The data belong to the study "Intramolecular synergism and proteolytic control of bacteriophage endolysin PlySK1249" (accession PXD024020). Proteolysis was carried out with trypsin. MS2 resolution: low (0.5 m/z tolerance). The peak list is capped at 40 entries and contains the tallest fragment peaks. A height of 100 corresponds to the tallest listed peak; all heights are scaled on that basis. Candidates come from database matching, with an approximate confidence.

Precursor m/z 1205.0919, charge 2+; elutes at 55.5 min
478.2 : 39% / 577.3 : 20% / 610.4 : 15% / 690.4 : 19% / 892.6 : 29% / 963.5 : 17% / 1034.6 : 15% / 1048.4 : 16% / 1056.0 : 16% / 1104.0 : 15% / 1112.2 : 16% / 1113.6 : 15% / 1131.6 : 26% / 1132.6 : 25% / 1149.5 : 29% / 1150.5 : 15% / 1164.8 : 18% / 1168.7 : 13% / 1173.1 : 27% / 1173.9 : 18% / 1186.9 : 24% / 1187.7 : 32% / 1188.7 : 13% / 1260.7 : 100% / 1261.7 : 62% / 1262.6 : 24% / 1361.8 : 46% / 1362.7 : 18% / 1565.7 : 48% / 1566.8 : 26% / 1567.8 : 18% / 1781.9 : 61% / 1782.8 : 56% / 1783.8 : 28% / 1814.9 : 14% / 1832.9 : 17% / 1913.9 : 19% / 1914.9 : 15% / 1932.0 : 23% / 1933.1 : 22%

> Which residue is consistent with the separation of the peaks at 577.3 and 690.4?
Here the gap is 113.1, a match for leucine or isoleucine (L/I) with its residue mass of 113.1.

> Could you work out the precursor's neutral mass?
2408.169 Da, the result of (m/z minus 1.00728) times 2.

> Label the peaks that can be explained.
y4 478.2, y5 577.3, b6-H2O 610.4, y6 690.4, y8 892.6, y9 963.5, y10 1034.6, b10 1048.4, y21++ 1112.2, b11-H2O 1131.6, b11 1149.5, b11 13C 1150.5, y12 1260.7, y12 13C 1261.7, y13 1361.8, y13 13C 1362.7, y15 1565.7, y15 13C 1566.8, y17 1781.9, y17 13C 1782.8, b18-H2O 1814.9, b18 1832.9, b19-H2O 1913.9, b19-H2O 13C 1914.9, b19 1932.0, b19 13C 1933.1

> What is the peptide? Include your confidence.
VSLNTISEGM(+15.99)TPEAATTIVSPM(+15.99)K 90%

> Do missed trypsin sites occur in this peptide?
No missed sites.

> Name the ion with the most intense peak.
The peak at m/z 1260.7 is y12: the last 12 residues (PEAATTIVSPMK), charge 1+.